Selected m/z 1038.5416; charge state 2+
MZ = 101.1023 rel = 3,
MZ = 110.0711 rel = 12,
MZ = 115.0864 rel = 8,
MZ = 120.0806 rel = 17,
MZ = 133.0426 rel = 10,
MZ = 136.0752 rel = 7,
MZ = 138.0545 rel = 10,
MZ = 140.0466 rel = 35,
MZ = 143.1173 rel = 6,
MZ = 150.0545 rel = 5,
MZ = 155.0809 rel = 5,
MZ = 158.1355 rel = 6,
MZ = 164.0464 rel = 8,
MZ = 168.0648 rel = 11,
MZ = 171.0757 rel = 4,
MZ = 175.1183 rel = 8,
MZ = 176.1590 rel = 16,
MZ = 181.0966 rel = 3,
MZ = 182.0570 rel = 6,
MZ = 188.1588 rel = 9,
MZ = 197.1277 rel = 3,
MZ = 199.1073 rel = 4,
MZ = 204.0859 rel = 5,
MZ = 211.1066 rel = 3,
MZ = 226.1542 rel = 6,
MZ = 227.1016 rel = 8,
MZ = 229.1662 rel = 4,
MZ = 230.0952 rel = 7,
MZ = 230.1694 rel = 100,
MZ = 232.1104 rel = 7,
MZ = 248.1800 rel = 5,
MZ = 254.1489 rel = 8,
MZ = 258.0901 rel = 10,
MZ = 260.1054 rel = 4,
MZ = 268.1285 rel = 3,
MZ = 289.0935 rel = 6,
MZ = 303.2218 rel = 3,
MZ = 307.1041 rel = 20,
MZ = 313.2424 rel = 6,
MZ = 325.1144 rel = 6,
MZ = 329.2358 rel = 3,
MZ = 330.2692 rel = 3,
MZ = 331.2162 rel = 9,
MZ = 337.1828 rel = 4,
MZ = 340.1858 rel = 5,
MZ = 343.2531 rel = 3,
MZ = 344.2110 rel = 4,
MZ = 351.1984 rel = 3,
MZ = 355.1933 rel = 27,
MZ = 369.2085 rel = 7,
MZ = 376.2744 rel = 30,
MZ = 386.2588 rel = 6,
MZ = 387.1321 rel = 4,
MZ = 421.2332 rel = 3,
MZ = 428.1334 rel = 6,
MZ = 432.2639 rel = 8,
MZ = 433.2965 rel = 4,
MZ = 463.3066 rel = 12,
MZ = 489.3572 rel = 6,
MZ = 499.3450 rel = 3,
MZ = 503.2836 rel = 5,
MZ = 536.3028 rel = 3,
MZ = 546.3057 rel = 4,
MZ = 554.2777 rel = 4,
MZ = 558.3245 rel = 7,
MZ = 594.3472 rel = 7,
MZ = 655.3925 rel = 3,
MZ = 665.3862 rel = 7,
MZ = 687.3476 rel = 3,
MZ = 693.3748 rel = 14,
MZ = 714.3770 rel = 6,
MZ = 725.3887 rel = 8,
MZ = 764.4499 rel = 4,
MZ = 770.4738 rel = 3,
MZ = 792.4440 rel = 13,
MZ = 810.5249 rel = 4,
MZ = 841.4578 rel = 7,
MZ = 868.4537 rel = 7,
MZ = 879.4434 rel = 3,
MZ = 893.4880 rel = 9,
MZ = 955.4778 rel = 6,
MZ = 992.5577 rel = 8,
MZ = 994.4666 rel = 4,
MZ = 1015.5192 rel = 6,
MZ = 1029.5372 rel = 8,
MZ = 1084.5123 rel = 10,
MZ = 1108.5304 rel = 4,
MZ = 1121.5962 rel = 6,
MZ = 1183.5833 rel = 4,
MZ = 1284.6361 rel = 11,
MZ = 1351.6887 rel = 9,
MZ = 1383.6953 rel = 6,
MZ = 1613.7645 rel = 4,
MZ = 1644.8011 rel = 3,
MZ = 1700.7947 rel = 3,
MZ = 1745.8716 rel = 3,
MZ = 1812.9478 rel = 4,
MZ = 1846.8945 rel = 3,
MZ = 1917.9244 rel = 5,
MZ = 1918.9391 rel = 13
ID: [TMT6plex]-TTGGFVTVETEMMSK[TMT6plex]
Estimated confidence: almost certain
Not ruled out: none in contention
Chemical formula: C84[13C]8H152N18[15N]2O29S2
Mass error: +0.1 ppm
Matched intensity: 40%
Bonds covered: 12 of 14
Protein: Dedicator of cytokinesis 1 (NEMVEDRAFT_v1g159083, A7RIE1)
Residues: 1113-1127
Observed mass: 2075.069 Da
Identified fragments:
m/z 230.1694: tag ion
m/z 376.2744: y1
m/z 120.0806: imm. F
m/z 693.3748: b5
m/z 792.4440: b6
m/z 463.3066: y2
m/z 1284.6361: y9
m/z 1084.5123: y7
m/z 893.4880: b7
m/z 331.2162: b1
m/z 1351.6887: b11
m/z 1029.5372: precursor-H2O(2+)
m/z 725.3887: y4
m/z 432.2639: b2
m/z 992.5577: b8
m/z 594.3472: y3
m/z 1121.5962: b9
m/z 955.4778: y6
m/z 1383.6953: y10
m/z 546.3057: b4
m/z 1183.5833: y8
m/z 764.4499: a6
m/z 1613.7645: b13
m/z 1644.8011: y13
m/z 1745.8716: y14
m/z 1700.7947: b14
m/z 303.2218: a1

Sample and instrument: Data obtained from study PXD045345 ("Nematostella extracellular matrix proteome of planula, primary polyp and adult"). Organism of origin: Nematostella vectensis. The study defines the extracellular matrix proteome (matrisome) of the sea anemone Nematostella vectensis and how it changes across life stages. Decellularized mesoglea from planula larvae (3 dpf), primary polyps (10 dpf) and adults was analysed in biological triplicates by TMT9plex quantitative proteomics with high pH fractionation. Recorded for this sample: material: decellularized mesoglea (extracellular matrix). Protease used: trypsin. Acquired on Q Exactive.